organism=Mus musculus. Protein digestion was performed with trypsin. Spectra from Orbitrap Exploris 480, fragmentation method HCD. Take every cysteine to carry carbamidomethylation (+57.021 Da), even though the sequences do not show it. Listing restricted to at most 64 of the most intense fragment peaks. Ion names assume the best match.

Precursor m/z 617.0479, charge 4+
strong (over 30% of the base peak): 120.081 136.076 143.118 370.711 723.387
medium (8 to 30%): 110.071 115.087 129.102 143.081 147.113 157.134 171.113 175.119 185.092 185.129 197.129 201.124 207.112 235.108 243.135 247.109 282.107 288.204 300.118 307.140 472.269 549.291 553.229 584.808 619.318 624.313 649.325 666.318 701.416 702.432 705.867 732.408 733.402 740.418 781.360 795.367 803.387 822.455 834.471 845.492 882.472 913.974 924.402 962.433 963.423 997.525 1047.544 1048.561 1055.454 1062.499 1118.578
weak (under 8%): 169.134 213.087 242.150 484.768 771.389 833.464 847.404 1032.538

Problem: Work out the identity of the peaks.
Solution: y1 +R at 175.119, y6 at 740.418, y6++ at 370.711, y8++ +LD at 484.768, y9++ +E at 549.291, y10++ +A at 584.808, y11++ +E at 649.325, y12++ +L at 705.867, y13++ +M at 771.389, b5 at 553.229, b6 +L at 666.318, b7 +E at 795.367, b8 +E at 924.402, b9 +M at 1055.454, y6-NH3 at 723.387, int(DPS-H2O) at 282.107, int(DPS) at 300.118, Imm-H at 110.071

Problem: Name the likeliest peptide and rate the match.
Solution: SHEQALEEMLEAELDPSQRPR [near certain, 99%]